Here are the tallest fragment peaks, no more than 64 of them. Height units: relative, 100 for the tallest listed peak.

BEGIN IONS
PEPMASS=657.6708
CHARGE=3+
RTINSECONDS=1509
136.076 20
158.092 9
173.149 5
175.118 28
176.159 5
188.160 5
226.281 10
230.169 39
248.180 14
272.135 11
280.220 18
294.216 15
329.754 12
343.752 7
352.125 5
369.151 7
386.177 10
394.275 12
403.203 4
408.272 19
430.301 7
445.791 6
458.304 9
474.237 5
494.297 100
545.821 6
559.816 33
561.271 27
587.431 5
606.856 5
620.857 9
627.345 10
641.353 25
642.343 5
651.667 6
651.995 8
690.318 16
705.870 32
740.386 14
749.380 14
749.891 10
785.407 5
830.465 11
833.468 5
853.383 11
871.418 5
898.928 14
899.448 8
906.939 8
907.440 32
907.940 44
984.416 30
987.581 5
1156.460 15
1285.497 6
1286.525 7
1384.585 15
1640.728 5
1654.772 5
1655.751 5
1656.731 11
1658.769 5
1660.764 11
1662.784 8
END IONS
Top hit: [TMT6plex]-K[TMT6plex]VEGDMYESANNR - 99%
Modified residues: a TMT 6/10/11-plex tag on the N-terminus and a TMT 6/10/11-plex tag on K1
Calculated mass: 1969.9933 Da
Precursor error: -1.4 ppm
Matched intensity: 60%
Cleavages seen: 10 of 12
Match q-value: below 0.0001
Taxon: Homo sapiens
Observed mass: 1969.991 Da
Ion assignments: {"y_1": 175.118, "y_3": 403.203, "y_4": 474.237, "y_5": 561.271, "y_6": 690.318, "y_7": 853.383, "y_8": 984.416, "y_10": 1156.460, "y_11": 1285.497, "y_12": 1384.585, "b_1": 587.431, "b_1^2": 294.216, "b_2^2": 343.752, "b_3^2": 408.272, "b_5": 987.581, "b_5^2": 494.297, "b_6^2": 559.816, "b_7^2": 641.353, "b_8^2": 705.870, "b_9^2": 749.380, "y_1-NH3": 158.092, "y_2-NH3": 272.135, "y_3-NH3": 386.177, "b_9-H2O^2": 740.386, "p-H2O^3": 651.667, "p-NH3^3": 651.995, "Imm-Y": 136.076, "cleaved tag": 230.169}

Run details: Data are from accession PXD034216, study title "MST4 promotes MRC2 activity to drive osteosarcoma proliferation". The specimen is from Homo sapiens. Cleavage enzyme: trypsin. For these measurements the instrument was Orbitrap Fusion and fragmentation was done by HCD.